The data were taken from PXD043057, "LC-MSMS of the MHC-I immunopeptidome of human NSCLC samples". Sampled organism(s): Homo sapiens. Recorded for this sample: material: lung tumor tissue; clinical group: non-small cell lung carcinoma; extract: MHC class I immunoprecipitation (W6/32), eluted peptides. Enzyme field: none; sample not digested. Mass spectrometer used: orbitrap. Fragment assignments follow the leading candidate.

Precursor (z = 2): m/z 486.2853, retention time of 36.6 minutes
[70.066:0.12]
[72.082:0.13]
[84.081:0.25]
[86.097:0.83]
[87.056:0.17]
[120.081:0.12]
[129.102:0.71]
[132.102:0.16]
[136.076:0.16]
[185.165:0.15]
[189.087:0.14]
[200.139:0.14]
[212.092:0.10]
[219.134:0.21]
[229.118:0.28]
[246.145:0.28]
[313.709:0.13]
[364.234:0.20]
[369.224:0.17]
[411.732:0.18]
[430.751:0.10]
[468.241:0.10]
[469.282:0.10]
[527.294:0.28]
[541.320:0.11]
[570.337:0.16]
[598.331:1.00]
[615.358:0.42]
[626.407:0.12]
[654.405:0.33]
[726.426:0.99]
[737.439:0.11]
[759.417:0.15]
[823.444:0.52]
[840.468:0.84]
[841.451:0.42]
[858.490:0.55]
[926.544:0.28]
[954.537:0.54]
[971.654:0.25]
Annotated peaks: 84.081: imm. K-NH3 | 86.097: imm. L/I | 87.056: imm. N | 132.102: y1 | 200.139: int(AK) | 229.118: y2-NH3 | 246.145: y2 | 411.732: b8-H2O++ | 527.294: b5 | 570.337: a6 | 598.331: b6 | 726.426: b7 | 823.444: b8-NH3 | 840.468: b8
Top hit: ARDALAKNL (0.85); alternatively ARDALAKNI (0.10)
The I/L forms fit the peaks equally well.
Chemical formula: C41H74N14O13; Calculated monoisotopic mass: 970.5560 Da; Precursor neutral mass: 970.556 Da